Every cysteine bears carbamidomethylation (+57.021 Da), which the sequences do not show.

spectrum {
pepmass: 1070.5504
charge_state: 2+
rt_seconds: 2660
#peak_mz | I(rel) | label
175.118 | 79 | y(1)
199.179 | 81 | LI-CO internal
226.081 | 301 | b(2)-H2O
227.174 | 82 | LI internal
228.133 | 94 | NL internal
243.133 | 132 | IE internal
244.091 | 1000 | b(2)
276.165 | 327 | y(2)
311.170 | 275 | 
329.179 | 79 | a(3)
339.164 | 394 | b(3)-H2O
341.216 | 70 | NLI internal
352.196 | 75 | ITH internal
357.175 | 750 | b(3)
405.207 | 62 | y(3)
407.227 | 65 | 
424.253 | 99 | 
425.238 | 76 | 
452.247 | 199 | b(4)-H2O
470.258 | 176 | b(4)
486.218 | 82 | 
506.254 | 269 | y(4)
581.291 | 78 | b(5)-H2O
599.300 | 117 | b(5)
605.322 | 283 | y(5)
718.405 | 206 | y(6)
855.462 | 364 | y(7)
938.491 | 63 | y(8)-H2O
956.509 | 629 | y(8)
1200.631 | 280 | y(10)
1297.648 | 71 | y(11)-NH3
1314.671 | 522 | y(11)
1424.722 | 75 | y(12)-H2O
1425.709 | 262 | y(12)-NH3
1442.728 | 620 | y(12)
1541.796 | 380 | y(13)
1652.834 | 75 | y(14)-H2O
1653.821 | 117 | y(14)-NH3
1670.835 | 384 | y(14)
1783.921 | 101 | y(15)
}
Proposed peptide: ENLIEVQNMITHLVTETR
Assignment confidence: 0.99
Modifications: none; Formula: C91H154N26O31S; Mass error: -6.1 ppm; Cleavages seen: 15 of 17; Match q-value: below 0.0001; Taxon: Flavobacterium johnsoniae; Measured neutral mass: 2139.086 Da; Stretches of unproven order: E1-N2, M9-I10

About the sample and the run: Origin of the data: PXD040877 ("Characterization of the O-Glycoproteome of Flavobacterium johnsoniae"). The biological material was derived from Flavobacterium johnsoniae UW101. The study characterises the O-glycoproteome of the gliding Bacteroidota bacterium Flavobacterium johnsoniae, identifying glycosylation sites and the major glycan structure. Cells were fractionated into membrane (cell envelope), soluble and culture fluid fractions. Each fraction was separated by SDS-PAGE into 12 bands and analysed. Sample conditions: strain: UW101; material: soluble fraction; extract: SDS-PAGE gel bands, trypsin digest. Protein digestion was performed with trypsin. Acquisition instrument: Orbitrap Fusion Lumos.